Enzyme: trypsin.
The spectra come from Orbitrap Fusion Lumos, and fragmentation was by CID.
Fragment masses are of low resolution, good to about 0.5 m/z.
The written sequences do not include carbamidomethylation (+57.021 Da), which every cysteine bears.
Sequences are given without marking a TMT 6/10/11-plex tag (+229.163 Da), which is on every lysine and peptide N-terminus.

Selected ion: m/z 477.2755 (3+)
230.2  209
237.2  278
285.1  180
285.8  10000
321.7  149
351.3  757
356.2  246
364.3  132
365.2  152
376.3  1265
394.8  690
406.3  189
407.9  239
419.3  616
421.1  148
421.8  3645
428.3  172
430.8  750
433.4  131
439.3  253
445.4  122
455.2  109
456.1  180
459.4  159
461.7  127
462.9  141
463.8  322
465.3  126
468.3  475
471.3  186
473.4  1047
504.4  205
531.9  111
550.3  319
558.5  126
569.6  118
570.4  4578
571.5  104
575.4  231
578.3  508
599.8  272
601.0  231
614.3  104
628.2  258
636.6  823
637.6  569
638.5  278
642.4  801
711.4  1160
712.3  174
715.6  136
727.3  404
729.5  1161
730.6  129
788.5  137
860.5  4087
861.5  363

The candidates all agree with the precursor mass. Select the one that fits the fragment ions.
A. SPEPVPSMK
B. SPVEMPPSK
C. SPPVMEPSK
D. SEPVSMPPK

SEPVSMPPK, choice D.

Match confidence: 0.99
Annotation:
376.3	y1
473.4	y2
570.4	y3
285.8	y3 2+
351.3	y4 2+
394.8	y5 2+
642.4	b4
729.5	b5
860.5	b6
430.8	b6 2+
711.4	b5-H2O
356.2	b5-H2O 2+
421.8	b6-H2O 2+
571.5	y3 iso1
712.3	b5-H2O iso1
730.6	b5 iso1
861.5	b6 iso1